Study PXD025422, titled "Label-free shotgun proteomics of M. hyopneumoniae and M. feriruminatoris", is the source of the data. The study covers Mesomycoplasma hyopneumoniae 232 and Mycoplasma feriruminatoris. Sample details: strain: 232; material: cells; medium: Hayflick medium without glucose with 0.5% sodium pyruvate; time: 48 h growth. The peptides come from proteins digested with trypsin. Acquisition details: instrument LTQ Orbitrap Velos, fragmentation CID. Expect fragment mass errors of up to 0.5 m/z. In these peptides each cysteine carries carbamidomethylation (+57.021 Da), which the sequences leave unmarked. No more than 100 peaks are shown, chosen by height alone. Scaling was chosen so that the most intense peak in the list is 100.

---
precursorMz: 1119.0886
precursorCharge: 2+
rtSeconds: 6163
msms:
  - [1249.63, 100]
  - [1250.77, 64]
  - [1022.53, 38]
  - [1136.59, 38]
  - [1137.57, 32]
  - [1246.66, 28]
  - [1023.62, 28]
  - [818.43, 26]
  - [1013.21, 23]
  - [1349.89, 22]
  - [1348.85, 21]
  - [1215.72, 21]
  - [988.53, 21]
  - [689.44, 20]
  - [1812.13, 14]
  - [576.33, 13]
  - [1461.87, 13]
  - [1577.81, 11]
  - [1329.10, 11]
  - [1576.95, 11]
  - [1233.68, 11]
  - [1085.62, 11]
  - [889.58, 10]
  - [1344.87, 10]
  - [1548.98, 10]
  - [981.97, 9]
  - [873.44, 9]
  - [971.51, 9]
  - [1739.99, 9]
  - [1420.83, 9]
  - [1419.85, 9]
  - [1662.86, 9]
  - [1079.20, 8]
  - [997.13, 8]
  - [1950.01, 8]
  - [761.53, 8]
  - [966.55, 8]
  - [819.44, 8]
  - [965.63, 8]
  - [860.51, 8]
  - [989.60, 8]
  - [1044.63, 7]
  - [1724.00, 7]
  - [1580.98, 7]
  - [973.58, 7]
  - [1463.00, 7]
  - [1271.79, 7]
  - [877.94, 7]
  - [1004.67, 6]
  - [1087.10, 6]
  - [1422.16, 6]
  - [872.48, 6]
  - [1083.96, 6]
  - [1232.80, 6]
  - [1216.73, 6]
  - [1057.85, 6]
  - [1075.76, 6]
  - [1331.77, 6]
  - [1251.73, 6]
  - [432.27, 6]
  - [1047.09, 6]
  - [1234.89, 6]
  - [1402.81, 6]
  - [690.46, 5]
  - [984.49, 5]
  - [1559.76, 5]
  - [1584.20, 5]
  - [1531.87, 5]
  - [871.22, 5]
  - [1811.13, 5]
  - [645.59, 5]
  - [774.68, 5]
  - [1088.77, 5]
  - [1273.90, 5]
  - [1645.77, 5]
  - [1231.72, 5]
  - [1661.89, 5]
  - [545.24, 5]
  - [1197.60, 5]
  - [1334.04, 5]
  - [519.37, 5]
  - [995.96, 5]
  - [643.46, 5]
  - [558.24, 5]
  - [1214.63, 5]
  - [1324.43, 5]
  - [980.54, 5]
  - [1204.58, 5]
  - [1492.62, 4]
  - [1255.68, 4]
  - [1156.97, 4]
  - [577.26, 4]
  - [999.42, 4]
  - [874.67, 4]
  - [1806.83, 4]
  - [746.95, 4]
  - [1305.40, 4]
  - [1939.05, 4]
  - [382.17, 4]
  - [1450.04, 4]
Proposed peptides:
1. VQAQAYDLVLNGFELGSGSIR (90%)
Modified residues: none
Elemental formula: C99H157N27O32
Calculated mass: 2236.1488 Da
Precursor error: +6.2 ppm
Explained intensity: 63%
Backbone bonds with an ion: 15 of 20
From protein: Aspartate--tRNA ligase (aspS, Q601R4)
Position in protein: 451-471
Protein's organism: Mesomycoplasma hyopneumoniae
Neutral mass: 2236.163 Da
Stretches of unproven order: V1-A3, Q4-A5, G18-S19, I20-R21
Fragment annotation: 432.27 = y4, 519.37 = y5, 576.33 = y6, 689.44 = y7, 818.43 = y8, 965.63 = y9, 1022.53 = y10, 1136.59 = y11, 1249.63 = y12, 1348.85 = y13, 1461.87 = y14, 1576.95 = y15, 1739.99 = y16, 1939.05 = y18, 889.58 = b8, 988.53 = b9, 1215.72 = b11, 1419.85 = b13, 1548.98 = b14, 1661.89 = b15, 1950.01 = b19, 558.24 = y6-H2O, 1231.72 = y12-H2O, 1331.77 = y13-NH3, 1559.76 = y15-NH3, 643.46 = b6-H2O, 872.48 = b8-NH3, 971.51 = b9-NH3, 1197.60 = b11-H2O, 1255.68 = b12-NH3, 1402.81 = b13-NH3, 1531.87 = b14-NH3, 577.26 = y6 13C, 690.46 = y7 13C, 819.44 = y8 13C, 989.60 = b9 13C, 1023.62 = y10 13C, 1137.57 = y11 13C, 1216.73 = b11 13C, 1250.77 = y12 13C, 1349.89 = y13 13C, 1420.83 = b13 13C, 1463.00 = y14 13C, 1577.81 = y15 13C